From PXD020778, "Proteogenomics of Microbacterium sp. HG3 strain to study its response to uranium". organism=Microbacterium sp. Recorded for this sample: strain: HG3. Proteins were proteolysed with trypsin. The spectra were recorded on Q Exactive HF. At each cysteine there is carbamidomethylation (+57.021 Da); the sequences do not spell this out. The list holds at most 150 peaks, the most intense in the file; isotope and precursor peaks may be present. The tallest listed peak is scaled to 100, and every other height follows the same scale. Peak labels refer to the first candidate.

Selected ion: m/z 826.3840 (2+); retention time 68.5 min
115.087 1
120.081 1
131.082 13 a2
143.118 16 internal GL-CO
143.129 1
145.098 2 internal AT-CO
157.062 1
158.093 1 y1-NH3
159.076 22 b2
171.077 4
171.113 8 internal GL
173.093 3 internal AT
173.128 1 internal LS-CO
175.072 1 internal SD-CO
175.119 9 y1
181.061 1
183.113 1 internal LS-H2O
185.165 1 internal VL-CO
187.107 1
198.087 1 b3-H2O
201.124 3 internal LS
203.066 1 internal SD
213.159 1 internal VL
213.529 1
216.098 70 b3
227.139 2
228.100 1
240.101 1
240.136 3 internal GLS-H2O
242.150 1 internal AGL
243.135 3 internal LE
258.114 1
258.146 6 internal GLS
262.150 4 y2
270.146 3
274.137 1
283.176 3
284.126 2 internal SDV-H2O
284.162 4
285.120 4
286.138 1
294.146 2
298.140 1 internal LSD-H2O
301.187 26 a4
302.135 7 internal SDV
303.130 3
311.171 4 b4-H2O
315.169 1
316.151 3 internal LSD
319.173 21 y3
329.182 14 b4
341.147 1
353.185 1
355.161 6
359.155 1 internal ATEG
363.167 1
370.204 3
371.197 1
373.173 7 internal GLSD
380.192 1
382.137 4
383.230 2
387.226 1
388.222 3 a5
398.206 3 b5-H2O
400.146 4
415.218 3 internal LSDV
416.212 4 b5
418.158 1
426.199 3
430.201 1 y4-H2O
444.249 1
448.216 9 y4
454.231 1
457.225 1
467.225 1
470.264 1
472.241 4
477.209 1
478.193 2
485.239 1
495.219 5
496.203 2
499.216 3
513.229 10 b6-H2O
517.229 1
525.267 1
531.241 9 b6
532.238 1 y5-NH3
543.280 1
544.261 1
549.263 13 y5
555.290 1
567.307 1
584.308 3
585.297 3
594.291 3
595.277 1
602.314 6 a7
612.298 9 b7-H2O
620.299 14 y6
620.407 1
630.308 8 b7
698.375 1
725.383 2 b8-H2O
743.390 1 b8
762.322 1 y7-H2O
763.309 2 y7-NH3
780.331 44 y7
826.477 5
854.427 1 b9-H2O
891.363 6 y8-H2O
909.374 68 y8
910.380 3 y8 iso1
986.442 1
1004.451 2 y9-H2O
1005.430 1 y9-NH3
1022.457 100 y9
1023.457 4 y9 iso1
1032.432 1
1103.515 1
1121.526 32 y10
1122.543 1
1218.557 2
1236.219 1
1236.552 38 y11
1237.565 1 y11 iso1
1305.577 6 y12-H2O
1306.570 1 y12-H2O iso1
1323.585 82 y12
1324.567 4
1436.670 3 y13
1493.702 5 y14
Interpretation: SAGLSDVLECATEGSR
ID confidence: 0.99
Other candidates: none
Formula: C65H110N20O28S
Precursor mass error: +0.9 ppm
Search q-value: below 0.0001
Residues the ladder does not order: S1-A2